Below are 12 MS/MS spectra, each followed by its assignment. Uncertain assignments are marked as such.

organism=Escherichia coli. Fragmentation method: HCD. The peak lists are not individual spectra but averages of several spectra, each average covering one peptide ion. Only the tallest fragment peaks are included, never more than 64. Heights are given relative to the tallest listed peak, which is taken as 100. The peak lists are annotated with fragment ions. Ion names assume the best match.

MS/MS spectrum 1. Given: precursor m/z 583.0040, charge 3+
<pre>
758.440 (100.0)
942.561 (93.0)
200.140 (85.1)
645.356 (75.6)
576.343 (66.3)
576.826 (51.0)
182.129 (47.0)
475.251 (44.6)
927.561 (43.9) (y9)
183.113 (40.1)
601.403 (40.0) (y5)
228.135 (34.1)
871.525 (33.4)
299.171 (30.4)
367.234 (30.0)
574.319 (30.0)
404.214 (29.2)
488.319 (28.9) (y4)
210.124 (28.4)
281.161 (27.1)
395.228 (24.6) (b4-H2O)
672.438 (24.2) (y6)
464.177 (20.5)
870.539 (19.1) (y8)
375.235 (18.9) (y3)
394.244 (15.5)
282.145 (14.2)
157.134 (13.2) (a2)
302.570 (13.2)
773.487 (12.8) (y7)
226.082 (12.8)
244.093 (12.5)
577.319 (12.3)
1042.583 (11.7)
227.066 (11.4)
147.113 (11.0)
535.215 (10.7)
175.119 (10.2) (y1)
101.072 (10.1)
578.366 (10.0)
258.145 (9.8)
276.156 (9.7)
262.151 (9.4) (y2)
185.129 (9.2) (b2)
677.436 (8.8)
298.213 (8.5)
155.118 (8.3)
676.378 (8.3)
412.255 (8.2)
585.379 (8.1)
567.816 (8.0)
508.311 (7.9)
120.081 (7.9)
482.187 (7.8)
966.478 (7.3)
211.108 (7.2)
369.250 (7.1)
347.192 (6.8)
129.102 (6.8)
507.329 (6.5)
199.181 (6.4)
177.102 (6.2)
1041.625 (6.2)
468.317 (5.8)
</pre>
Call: LAVERHNGPTALILSR [0.99]
Formula: C76H131N25O22; From protein: Transketolase 2 (tktB, P33570); Location: 504-519

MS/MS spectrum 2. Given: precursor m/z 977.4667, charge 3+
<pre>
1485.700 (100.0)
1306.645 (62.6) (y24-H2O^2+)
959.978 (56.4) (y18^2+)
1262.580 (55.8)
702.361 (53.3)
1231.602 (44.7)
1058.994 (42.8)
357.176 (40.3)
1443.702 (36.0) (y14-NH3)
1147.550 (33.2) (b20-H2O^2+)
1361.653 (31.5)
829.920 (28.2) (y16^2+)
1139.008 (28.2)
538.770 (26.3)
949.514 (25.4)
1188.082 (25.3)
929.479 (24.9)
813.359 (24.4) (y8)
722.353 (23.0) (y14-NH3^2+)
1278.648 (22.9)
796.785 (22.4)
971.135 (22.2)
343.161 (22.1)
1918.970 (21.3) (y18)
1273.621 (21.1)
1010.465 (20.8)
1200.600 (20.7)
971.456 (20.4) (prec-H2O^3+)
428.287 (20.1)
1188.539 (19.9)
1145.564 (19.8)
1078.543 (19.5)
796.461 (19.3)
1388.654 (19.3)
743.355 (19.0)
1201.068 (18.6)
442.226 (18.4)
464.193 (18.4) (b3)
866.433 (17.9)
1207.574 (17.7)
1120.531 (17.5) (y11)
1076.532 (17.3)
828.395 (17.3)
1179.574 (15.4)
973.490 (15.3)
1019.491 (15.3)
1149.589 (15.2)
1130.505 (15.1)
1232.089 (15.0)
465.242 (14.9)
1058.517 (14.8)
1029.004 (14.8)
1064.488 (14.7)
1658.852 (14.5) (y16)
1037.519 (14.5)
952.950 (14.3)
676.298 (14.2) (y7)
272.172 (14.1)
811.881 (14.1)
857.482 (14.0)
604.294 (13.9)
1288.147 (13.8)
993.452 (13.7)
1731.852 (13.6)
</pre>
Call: YHYEAF(deam)TVPYPTLNLGHIHGGDASNR [0.60]

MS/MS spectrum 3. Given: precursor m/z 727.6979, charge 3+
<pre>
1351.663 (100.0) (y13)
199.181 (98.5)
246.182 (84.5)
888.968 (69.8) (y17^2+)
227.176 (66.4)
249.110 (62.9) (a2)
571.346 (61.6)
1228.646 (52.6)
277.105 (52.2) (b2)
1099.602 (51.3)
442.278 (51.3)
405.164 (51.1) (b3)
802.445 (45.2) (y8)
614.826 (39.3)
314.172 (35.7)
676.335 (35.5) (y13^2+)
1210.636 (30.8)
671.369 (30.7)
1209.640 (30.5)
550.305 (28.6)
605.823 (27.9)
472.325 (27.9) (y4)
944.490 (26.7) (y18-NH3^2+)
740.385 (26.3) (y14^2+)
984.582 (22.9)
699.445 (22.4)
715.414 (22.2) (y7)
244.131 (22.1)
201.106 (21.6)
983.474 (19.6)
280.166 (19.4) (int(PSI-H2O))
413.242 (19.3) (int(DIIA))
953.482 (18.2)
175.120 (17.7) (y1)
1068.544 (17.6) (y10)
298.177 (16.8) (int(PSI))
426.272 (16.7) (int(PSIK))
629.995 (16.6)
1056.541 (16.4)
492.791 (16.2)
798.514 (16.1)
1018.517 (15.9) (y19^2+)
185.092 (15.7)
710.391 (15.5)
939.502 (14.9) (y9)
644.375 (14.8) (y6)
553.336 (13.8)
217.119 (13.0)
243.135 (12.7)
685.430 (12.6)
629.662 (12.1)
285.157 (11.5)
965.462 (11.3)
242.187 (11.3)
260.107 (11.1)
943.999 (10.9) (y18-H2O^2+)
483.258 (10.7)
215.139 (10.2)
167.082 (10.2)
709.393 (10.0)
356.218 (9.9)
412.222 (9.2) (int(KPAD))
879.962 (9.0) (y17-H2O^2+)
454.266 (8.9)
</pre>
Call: (me)-MMQPSIKPADEHSAGDIIAR [0.99]
Formula: C92H153N27O30S2; From protein: Protein phosphatase CheZ (cheZ, P0A9H9); Location: 1-20

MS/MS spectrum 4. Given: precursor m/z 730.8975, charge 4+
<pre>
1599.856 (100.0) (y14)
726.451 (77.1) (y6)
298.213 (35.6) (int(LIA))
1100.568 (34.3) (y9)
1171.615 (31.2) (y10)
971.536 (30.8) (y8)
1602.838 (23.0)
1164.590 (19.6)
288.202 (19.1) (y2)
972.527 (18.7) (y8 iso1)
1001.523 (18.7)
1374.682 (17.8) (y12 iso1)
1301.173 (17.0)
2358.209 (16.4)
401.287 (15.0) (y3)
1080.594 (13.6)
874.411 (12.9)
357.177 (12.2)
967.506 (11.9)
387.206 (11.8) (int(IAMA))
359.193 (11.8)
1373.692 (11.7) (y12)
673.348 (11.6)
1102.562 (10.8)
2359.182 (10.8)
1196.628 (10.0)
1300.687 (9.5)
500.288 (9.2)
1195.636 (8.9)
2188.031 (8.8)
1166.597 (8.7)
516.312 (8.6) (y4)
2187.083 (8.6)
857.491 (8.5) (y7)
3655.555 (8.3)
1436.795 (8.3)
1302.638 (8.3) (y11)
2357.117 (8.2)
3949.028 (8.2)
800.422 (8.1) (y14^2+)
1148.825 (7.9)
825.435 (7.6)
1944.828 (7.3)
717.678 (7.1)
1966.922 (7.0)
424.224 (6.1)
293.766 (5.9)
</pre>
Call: C(cam)GIKINLHTQRLIAMAENMPIDILR [0.90]
Formula: C126H218N38O35S3; From protein: ATP phosphoribosyltransferase (hisG, P60757); Location: 28-52

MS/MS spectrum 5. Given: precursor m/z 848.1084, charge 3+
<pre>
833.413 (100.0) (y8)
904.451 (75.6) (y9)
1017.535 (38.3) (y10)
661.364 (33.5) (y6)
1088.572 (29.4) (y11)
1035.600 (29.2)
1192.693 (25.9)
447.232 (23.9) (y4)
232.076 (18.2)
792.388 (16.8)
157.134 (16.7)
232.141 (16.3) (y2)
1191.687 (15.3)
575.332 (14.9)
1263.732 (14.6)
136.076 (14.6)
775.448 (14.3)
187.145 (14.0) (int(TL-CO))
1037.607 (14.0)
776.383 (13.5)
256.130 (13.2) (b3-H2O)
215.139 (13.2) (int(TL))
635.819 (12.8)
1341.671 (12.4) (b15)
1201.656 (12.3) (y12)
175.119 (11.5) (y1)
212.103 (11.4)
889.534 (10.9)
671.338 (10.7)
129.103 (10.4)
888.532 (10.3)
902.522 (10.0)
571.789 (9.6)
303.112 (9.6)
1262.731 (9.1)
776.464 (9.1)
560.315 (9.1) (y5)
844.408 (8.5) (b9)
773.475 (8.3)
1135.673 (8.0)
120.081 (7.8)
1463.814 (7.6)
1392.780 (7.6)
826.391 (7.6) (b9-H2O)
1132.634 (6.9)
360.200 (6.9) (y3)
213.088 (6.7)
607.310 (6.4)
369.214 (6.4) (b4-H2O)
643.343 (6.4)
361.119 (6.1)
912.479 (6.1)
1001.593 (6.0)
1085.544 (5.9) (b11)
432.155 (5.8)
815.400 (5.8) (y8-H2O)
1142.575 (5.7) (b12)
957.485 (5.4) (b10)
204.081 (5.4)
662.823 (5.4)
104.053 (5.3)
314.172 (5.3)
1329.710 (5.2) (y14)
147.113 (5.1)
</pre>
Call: ATTLDGDGLLQGAGALALAGDTLSQGR [0.99]
Formula: C106H180N32O40

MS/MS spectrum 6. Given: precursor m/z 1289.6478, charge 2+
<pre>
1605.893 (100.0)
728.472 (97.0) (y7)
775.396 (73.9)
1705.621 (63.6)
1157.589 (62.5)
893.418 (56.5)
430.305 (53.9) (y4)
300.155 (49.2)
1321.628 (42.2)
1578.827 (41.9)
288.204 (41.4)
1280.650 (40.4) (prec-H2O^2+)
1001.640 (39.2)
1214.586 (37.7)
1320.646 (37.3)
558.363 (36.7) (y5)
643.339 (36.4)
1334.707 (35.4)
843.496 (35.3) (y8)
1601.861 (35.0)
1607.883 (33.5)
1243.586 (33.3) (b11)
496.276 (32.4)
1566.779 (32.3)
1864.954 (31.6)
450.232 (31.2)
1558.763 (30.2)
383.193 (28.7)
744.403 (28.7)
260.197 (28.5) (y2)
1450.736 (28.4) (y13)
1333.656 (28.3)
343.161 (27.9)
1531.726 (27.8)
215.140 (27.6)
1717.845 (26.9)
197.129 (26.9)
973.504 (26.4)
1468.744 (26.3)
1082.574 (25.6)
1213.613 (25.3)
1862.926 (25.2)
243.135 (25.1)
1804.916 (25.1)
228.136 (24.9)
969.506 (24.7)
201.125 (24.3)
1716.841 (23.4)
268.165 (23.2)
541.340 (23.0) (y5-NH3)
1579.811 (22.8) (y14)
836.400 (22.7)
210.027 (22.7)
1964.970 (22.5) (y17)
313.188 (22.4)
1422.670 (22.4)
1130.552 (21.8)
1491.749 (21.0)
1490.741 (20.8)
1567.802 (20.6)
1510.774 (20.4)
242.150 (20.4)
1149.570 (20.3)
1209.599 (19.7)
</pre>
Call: LGLNSEEQKEDTN(deam)YLDGIQGLLK [0.55] / LGLNSEEQ(deam)KEDTNYLDGIQGLLK [0.30]
From protein: Uncharacterized protein YjjA (yjjA, P18390); Location: 104-126

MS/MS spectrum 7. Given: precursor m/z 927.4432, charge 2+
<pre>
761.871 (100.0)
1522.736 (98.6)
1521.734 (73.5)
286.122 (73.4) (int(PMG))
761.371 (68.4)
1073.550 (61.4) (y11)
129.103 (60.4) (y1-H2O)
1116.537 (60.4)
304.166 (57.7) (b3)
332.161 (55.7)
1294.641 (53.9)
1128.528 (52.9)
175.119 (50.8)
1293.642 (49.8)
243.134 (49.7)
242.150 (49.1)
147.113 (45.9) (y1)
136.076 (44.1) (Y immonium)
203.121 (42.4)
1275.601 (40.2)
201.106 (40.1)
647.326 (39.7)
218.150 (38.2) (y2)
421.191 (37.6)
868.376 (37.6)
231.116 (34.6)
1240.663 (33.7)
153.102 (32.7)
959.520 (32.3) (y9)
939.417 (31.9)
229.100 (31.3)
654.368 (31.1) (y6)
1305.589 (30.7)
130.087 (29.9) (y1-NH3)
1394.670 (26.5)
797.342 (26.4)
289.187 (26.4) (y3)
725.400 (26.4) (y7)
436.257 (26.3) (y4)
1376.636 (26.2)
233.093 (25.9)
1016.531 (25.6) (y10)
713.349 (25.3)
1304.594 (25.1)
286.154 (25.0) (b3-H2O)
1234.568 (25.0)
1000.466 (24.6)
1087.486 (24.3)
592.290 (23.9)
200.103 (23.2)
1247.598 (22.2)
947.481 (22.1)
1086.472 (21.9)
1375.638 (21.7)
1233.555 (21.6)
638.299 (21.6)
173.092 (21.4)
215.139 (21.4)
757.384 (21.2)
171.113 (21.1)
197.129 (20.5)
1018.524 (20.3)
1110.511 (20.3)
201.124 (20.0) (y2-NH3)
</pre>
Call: FGVPMGY(no)GGPHAAFFAAK [0.99]
Formula: C88H120N22O21S; From protein: Glycine dehydrogenase (decarboxylating) (gcvP, P33195); Location: 273-290

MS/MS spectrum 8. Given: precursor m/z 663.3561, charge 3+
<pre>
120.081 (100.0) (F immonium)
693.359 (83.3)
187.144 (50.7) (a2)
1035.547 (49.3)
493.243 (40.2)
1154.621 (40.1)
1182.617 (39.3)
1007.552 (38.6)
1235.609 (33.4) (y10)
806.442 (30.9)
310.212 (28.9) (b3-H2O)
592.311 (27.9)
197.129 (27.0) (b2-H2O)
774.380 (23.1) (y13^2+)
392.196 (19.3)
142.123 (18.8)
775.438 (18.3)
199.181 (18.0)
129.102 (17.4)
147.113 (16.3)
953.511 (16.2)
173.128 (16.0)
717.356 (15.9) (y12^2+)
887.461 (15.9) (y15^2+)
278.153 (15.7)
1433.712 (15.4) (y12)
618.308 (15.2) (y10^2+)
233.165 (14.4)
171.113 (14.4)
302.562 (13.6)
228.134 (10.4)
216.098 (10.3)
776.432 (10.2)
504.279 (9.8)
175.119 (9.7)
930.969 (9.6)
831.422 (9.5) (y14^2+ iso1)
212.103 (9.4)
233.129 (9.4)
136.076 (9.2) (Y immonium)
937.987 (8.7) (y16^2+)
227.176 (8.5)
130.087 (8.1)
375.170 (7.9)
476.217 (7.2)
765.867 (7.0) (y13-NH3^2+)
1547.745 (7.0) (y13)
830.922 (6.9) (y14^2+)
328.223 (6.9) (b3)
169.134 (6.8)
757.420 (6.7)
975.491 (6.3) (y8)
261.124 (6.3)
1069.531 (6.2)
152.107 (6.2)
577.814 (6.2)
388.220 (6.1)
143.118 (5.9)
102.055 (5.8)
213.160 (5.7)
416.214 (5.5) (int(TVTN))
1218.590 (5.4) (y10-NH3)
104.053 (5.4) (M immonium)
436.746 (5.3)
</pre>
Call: LTLINPTPYFITVTNMK with a sodium ion in place of a proton (+21.982 Da) (unlocalised) [0.90]

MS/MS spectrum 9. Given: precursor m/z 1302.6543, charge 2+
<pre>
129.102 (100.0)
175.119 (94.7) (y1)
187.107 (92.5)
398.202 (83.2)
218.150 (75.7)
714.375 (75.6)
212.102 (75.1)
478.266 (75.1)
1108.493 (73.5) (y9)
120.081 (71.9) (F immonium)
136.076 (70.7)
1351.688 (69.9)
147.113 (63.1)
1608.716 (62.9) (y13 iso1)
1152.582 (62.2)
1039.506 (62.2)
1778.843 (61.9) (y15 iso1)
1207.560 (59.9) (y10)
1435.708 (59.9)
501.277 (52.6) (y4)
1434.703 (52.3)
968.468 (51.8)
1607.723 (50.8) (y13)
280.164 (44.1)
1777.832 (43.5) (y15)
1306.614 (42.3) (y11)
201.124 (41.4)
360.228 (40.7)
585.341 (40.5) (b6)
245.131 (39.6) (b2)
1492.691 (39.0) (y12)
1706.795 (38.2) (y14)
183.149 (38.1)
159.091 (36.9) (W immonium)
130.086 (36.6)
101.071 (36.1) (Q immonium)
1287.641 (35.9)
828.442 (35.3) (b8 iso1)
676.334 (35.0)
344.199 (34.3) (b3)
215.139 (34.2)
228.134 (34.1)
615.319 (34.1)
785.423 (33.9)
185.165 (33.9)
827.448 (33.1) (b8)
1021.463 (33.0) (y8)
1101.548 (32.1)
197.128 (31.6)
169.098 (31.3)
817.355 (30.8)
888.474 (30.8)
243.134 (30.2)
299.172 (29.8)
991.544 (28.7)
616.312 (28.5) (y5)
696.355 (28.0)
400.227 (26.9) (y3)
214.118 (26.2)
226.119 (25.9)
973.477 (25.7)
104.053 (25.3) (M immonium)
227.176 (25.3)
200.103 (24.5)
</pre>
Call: MIVLGALEAVDWVVSFEEDTPQR [0.98]
Formula: C117H182N28O37S; From protein: Bifunctional protein HldE (hldE, P76658); Location: 397-419

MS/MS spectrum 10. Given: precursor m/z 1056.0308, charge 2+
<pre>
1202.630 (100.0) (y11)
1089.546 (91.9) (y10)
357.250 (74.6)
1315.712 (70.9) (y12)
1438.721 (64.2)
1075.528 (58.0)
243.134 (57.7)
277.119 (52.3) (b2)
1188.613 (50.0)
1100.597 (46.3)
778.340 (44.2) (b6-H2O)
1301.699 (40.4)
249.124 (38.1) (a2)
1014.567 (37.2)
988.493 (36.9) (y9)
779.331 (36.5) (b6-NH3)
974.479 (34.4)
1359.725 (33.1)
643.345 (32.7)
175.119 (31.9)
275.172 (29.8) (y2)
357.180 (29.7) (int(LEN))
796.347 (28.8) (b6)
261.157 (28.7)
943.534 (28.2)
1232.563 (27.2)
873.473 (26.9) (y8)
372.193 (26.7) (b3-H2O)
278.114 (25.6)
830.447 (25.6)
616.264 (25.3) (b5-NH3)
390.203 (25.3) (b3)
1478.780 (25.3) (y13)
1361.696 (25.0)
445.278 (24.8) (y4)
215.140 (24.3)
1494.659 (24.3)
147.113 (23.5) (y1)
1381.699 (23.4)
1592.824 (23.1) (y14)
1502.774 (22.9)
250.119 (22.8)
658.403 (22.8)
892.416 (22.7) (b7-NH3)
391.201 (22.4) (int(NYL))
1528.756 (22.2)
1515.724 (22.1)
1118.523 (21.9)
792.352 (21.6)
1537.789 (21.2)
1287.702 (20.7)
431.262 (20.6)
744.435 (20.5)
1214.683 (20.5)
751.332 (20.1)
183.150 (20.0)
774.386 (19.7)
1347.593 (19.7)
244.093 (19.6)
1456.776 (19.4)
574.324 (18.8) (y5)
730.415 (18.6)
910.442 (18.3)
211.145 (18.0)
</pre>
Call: EFLENYLLTDEGLEAVN(me)K [0.99]
Formula: C95H147N21O33; From protein: Maltose/maltodextrin-binding periplasmic protein (malE, P0AEX9); Location: 304-321

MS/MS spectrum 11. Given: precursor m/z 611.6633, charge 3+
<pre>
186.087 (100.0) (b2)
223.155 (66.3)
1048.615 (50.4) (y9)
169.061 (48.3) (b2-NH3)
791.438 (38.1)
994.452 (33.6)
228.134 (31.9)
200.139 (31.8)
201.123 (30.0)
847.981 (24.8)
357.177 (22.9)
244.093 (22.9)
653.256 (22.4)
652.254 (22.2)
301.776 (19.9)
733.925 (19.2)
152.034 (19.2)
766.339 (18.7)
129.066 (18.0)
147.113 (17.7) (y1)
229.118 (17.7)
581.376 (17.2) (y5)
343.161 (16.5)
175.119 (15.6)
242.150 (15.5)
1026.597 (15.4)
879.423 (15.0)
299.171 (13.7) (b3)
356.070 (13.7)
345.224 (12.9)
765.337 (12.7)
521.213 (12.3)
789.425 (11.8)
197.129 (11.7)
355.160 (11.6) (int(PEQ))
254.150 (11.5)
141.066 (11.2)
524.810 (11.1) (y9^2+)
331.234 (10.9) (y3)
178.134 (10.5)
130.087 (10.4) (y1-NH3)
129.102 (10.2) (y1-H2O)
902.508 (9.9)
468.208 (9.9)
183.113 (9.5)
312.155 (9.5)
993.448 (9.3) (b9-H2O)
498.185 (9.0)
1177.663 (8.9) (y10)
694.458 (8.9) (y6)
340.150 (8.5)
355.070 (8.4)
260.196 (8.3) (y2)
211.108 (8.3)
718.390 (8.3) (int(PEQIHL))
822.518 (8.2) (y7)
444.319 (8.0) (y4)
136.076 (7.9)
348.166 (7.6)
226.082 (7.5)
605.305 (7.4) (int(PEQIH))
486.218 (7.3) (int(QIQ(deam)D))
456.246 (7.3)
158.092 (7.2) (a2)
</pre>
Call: GQIQ(deam)DIEPEQIHLAIK [0.99]
Formula: C81H133N21O27; From protein: PhoH-like protein (ybeZ, P0A9K3); Location: 75-90

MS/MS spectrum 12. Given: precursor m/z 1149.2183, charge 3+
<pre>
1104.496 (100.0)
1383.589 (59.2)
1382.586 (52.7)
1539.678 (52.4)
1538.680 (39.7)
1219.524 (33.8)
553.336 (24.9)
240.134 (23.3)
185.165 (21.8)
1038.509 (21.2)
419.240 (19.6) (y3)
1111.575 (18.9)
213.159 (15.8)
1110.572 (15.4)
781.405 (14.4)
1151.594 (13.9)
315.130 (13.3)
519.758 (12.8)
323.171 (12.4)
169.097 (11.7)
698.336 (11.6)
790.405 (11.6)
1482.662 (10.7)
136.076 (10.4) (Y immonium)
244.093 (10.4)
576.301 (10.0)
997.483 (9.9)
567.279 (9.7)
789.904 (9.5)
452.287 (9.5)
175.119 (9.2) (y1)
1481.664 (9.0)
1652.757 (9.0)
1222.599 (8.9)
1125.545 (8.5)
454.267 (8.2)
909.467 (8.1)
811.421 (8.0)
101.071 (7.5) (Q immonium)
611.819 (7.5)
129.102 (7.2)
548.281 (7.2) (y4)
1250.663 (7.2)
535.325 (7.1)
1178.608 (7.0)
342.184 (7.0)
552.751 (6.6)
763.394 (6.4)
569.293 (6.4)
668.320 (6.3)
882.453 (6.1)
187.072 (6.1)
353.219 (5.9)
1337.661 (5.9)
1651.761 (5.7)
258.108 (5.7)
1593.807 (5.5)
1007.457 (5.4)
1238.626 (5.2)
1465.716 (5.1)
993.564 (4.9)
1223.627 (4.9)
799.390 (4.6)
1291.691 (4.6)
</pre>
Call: VPAATPET(gg)IQEIADQLGVYDPC(cam)AIAC(cam)EPFR [0.40] / VPAATPET(gg)LQEIADQLGVYDPC(cam)AIAC(cam)EPFR [0.20]